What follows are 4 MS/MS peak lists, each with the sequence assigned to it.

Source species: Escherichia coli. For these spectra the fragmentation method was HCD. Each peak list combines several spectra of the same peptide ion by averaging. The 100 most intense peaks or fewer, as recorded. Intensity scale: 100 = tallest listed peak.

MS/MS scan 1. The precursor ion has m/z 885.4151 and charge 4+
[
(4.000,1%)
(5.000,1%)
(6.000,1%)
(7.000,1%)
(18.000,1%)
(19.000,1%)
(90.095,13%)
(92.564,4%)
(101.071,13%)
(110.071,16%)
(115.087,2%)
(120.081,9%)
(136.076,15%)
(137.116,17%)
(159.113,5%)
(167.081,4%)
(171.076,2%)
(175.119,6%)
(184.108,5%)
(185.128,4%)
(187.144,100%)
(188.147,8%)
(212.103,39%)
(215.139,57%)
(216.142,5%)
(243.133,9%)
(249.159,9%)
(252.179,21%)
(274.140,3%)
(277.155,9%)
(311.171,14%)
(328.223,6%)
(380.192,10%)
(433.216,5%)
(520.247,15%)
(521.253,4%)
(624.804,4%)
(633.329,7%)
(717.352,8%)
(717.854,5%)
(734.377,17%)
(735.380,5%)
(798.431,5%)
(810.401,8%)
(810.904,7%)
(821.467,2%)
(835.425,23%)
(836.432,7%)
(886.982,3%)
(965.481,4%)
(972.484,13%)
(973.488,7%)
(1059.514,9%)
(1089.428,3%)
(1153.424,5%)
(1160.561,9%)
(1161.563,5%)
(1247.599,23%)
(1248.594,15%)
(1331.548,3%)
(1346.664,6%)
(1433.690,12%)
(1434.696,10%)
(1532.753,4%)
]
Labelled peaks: y1 +R (175.119), y5 (433.216), y6 +S (520.247), y7 +I (633.329), y8 +T (734.377), y9 +T (835.425), y10 +H (972.484), y11 +S (1059.514), y12 +T (1160.561), y13 +S (1247.599), y14 +V (1346.664), y15 +S (1433.690), y15²⁺ (717.352), y16 +V (1532.753), y17²⁺ +S (810.401), y20²⁺ +PNV (965.481), b2 +TL (215.139), b3 +L (328.223), a2 (187.144), internal PN-CO (184.108), internal PN (212.103), internal LE (243.133), internal SVS (274.140), internal PNV (311.171), immonium H (110.071), a2 13C (188.147), b2 13C (216.142), y6 13C (521.253), y15²⁺ 13C (717.854), y8 13C (735.380), y17²⁺ 13C (810.904), y9 13C (836.432), y10 13C (973.488), y12 13C (1161.563), y13 13C (1248.594), y15 13C (1434.696)
Matches:
1. TLLEGEESRM(ox)SGECAPNVSVSVSTSHTTISGGGSR (99%)
Explained intensity: 75%

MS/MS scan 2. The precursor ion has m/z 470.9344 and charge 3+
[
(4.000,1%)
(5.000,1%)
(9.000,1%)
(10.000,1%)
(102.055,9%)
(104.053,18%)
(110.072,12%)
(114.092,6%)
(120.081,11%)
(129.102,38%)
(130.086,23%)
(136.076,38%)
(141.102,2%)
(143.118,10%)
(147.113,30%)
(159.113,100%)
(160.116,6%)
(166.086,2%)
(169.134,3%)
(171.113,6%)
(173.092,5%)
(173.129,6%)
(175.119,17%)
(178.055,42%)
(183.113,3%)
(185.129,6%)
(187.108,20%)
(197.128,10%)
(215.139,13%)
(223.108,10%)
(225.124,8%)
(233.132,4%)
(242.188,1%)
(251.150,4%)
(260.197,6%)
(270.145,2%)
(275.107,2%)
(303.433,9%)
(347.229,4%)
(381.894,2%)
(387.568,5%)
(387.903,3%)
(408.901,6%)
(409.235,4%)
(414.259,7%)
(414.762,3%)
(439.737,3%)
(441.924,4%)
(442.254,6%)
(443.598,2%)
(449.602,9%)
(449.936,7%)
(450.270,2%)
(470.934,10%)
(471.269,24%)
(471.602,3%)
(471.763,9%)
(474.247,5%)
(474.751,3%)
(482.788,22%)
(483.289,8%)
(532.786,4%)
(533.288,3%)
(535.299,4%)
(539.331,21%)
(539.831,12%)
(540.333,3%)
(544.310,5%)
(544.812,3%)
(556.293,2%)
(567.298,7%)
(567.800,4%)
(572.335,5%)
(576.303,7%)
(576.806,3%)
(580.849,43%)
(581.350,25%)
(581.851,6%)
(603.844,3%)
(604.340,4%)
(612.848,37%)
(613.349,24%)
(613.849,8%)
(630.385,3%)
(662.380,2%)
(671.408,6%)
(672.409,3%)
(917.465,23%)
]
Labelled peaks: y1 +K (147.113), y2 +L (260.197), y3 +S (347.229), y6 +PNL (671.408), y7²⁺ +R (414.259), y8²⁺ +H (482.788), y9²⁺ +L (539.331), y10²⁺ +M(ox) (612.848), y10³⁺ (408.901), y11²⁺ +V (662.380), y11³⁺ (441.924), b2 +SV (187.108), b9²⁺ (532.786), b10²⁺ +S (576.303), y1-H2O (129.102), y1-NH3 (130.086), y2-H2O (242.188), y10-CH4SO²⁺ (580.849), y10-H2O²⁺ (603.844), y10-NH3²⁺ (604.340), y11-CH4SO²⁺ (630.385), b3-CH4SO (270.145), b10-H2O²⁺ (567.298), a2 (159.113), prec-CH4SO³⁺ (449.602), prec³⁺ (470.934), internal LH (251.150), immonium M (104.053), immonium H (110.072), a2 13C (160.116), y10³⁺ 13C (409.235), y7²⁺ 13C (414.762), y11³⁺ 13C (442.254), prec-CH4SO³⁺ 13C (449.936), prec-CH4SO³⁺ 13C2 (450.270), y8²⁺ 13C (483.289), b9²⁺ 13C (533.288), y9²⁺ 13C (539.831), y9²⁺ 13C2 (540.333), b10-H2O²⁺ 13C (567.800), b10²⁺ 13C (576.806), y10-CH4SO²⁺ 13C (581.350), y10-CH4SO²⁺ 13C2 (581.851), y10²⁺ 13C (613.349), y10²⁺ 13C2 (613.849), y6 13C (672.409)
Matches:
1. SVM(ox)LHRPNLSLK (99%)
Explained intensity: 64%

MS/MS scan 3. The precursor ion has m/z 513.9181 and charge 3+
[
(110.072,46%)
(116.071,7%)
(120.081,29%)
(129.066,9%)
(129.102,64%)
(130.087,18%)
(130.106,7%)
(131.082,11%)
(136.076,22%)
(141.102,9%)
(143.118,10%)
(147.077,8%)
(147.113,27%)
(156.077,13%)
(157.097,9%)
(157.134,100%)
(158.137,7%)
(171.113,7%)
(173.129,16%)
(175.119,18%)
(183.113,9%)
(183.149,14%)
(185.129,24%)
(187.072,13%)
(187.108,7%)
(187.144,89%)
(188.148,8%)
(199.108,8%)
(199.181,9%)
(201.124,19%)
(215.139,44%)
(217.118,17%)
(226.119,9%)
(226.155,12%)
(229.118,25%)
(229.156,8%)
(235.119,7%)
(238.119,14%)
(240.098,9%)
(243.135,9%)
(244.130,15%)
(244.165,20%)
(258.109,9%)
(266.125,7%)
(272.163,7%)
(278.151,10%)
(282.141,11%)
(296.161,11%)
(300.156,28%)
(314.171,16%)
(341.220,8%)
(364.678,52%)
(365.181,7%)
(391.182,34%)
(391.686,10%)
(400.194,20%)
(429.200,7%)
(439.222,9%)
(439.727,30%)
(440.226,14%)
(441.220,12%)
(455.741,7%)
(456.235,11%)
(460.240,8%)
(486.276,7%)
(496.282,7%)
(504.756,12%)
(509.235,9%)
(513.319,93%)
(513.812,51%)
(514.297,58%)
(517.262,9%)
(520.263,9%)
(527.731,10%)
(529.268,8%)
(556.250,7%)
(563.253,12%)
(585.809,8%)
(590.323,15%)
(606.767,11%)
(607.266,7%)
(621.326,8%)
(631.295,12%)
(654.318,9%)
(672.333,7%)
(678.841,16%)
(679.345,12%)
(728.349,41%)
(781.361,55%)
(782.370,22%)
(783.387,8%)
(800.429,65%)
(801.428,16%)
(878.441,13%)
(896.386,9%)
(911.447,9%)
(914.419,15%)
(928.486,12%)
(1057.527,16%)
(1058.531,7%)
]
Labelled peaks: y1 +R (175.119), y3 +HE (441.220), y4 +D (556.250), y6 +PQ (781.361), y6²⁺ (391.182), y7 +D (896.386), y9²⁺ +GT (527.731), y10²⁺ +A (563.253), y11²⁺ +S (606.767), b2 +TL (215.139), a2 (187.144), internal ISA (272.163), immonium H (110.072), a2 13C (188.148), y6²⁺ 13C (391.686), y11²⁺ 13C (607.266), y6 13C (782.370)
Matches:
1. TLISAGTDPQDHER (99%)
Explained intensity: 22%

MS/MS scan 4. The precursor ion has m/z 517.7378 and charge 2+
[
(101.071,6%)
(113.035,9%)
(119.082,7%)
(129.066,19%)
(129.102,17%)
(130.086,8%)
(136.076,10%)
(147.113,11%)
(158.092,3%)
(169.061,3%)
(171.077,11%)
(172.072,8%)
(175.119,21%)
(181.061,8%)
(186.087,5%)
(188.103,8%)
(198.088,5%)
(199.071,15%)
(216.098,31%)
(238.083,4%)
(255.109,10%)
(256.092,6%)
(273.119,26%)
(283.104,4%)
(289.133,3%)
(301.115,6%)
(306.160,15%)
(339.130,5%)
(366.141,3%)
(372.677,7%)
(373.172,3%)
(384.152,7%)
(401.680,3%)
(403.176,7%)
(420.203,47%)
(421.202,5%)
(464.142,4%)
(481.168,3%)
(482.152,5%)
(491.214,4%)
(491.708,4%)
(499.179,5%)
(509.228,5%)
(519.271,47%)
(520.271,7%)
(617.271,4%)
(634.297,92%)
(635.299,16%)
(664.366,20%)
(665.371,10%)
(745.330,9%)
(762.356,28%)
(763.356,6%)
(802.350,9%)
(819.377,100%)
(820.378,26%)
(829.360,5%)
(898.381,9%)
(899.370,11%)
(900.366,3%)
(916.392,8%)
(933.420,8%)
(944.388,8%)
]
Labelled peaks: y1 +R (175.119), y2 +M (306.160), y3 +N (420.203), y5 +DV (634.297), y6 +Q (762.356), y7 +G (819.377), y8 +N (933.420), b2 +TN (216.098), b3 +G (273.119), y1-NH3 (158.092), y2-NH3 (289.133), y3-NH3 (403.176), y5-NH3 (617.271), y6-NH3 (745.330), y6-H2O²⁺ (372.677), y6-NH3²⁺ (373.172), y7-NH3 (802.350), y7-NH3²⁺ (401.680), y8-NH3 (916.392), b2-H2O (198.088), b2-NH3 (199.071), b3-H2O (255.109), b3-NH3 (256.092), b4-NH3 (384.152), b5-NH3 (499.179), a2 (188.103), prec-NH3²⁺ (509.228), internal NG (172.072), internal GQ (186.087), internal GQD (301.115), immonium Q (101.071), y3 13C (421.202), y5 13C (635.299), y6 13C (763.356), y7 13C (820.378)
Matches:
1. TNGQDVNMR (99%)
Explained intensity: 68%